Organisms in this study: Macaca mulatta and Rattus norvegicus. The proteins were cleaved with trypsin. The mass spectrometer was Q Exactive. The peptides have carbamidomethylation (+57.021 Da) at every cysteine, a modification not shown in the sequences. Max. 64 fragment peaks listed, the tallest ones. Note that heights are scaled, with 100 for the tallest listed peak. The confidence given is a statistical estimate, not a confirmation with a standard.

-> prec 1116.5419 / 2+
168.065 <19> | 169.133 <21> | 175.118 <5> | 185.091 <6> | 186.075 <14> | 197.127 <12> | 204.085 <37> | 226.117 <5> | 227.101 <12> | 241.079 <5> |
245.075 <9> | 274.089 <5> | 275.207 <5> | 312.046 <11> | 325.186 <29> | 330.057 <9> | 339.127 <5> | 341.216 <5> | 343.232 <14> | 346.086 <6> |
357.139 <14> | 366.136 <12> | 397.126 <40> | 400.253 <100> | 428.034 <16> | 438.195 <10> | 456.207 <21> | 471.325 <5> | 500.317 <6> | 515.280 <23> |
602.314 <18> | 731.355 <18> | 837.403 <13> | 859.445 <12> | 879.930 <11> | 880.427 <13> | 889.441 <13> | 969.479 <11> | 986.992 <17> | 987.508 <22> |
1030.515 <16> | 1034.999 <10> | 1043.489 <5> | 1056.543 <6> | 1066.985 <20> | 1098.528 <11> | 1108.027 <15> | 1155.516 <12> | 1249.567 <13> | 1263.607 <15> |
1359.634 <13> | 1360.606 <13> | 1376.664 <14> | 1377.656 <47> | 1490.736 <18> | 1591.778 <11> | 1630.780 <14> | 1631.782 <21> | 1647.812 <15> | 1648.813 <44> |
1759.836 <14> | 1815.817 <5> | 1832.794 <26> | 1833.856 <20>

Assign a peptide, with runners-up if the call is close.
GDSPVQGTINFEQKESN(+0.98)GPVK
Confidence in the match: 0.99

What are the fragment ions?
169.13 int(PV-28); 185.09 int(SP); 197.13 int(PV); 325.19 int(PVQ); 339.13 b4-18; 343.23 y3; 357.14 b4; 400.25 y4; 438.20 b5-18; 456.21 b5; 515.28 y5; 602.31 y6; 731.36 y7; 837.40 b9-18; 859.45 y8; 879.93 y16-18^2; 880.43 y16-17^2; 986.99 y18^2; 987.51 y9; 1030.52 y19^2; 1043.49 b20^2; 1098.53 b11-18; 1108.03 precursor-17^2; 1263.61 y11; 1359.63 y12-18; 1377.66 y12; 1490.74 y13; 1591.78 y14; 1630.78 b15; 1631.78 y15-17; 1648.81 y15; 1759.84 y16-17; 1815.82 b17-17; 1832.79 b17